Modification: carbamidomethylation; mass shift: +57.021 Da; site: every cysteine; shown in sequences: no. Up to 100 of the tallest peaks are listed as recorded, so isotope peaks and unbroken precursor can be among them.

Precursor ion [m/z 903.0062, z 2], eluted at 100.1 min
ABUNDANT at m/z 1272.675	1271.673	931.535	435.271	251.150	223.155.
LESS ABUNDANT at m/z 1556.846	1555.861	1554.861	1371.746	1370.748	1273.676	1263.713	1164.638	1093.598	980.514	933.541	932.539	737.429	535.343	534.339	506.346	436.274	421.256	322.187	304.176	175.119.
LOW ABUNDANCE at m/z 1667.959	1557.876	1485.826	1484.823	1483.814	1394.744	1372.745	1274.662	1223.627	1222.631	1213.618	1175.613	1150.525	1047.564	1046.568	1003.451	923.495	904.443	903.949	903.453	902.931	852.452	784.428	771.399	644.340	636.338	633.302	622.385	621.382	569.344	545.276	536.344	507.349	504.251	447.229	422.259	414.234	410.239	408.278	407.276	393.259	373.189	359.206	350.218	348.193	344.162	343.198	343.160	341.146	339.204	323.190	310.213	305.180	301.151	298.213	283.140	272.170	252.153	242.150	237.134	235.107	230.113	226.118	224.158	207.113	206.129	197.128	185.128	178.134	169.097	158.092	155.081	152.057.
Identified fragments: y1 +R 175.119, y9 931.535, y10 +D 1046.568, y12 +PQ 1271.673, y12++ 636.338, y13 +V 1370.748, y14 +L 1483.814, y15 +A 1554.861, y16 +I 1667.959, b2 +HI 251.150, b3 +A 322.187, b4 +L 435.271, b5 +V 534.339, y1-NH3 158.092, b3-H2O 304.176, a2 223.155, a4 407.276, a5 506.346, internal-IA 185.128, internal-VP 197.128, internal-PQ 226.118, internal-AAS 230.113, internal-IAL 298.213, internal-AASA 301.151, internal-LVP 310.213, internal-PQD 341.146, a2 iso1 224.158, b2 iso1 252.153, b3-H2O iso1 305.180, b3 iso1 323.190, a4 iso1 408.278, b4 iso1 436.274, a5 iso1 507.349, b5 iso1 535.343, b5 iso2 536.344, y9 iso1 932.539, y9 iso2 933.541, y10 iso1 1047.564, y12 iso1 1272.675, y12 iso2 1273.676, y13 iso1 1371.746, y13 iso2 1372.745, y14 iso1 1484.823, y14 iso2 1485.826, y15 iso1 1555.861
Proposed peptides:
* HIALVPQDPVIFAASAR [firm, 99%]
Backbone bonds with an ion: 8 of 16 | Species: Ruegeria pomeroyi | Neutral mass: 1803.998 Da | Order not shown by the fragments: P6-Q7, P9-A16

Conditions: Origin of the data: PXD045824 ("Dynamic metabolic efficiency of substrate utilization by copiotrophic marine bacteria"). Species in the dataset: Alteromonas macleodii and Ruegeria pomeroyi DSS-3. Peptides were produced with trypsin as the protease. The mass spectrometer used for acquisition was Orbitrap Fusion.